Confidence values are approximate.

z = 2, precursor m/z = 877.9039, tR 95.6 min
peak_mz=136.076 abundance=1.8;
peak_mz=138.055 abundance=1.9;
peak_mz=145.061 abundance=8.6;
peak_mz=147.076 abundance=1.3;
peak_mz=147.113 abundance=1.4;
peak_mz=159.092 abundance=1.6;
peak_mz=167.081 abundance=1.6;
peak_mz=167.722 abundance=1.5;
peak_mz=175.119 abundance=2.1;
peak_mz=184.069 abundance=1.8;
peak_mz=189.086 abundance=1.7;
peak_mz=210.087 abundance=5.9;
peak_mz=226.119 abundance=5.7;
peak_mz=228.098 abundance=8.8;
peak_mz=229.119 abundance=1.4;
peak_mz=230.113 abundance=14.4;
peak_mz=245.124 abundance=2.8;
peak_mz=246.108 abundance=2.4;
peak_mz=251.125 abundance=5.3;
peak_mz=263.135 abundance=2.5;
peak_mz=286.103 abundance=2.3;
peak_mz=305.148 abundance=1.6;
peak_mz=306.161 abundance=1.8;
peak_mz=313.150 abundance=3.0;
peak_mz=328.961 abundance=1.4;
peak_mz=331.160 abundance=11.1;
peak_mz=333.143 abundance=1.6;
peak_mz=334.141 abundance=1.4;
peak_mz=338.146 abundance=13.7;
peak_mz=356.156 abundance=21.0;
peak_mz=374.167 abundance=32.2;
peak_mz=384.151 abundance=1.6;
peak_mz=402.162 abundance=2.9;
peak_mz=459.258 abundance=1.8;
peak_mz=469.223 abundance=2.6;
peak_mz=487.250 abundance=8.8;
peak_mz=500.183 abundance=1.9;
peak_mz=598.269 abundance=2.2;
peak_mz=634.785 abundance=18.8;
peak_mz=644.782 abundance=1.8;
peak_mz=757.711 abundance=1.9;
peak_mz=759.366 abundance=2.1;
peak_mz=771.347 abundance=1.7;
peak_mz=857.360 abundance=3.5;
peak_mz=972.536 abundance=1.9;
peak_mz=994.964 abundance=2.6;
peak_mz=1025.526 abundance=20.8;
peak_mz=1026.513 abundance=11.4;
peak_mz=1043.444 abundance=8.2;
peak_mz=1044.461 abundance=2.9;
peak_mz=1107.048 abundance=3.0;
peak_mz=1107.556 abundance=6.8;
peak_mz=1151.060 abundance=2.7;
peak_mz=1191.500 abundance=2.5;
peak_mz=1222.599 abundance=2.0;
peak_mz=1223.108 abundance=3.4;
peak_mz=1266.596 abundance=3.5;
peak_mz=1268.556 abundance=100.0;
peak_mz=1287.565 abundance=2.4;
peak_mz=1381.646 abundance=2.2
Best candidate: [Carbamyl]-TTQIPQWC[Carbamidomethyl]VEYMR (0.99)
Modifications: carbamylation on the N-terminus and carbamidomethylation on C8
Monoisotopic mass: 1753.7916 Da
Mass error: +0.9 ppm
Intensity explained: 64%
Backbone bonds with an ion: 10 of 12
Observed mass: 1753.793 Da
Peaks accounted for:
175.119: y(1)
306.161: y(2)
469.223: y(3)
598.269: y(4)
857.360: y(6)
1043.444: y(7)
1268.556: y(9)
634.785: y(9)²⁺
1381.646: y(10)
145.061: b(1)
246.108: b(2)
374.167: b(3)
487.250: b(4)
228.098: b(2)-H2O
356.156: b(3)-H2O
459.258: a(4)
226.119: internal PQ
229.119: internal VE
230.113: internal TQ
136.076: imm(Y)
159.092: imm(W)

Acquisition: Sample organism: Homo sapiens. The sample: strain: U2OS; extract: His10-SUMO-2 conjugate purification (denaturing). Enzyme: trypsin. Fragmentation | HCD.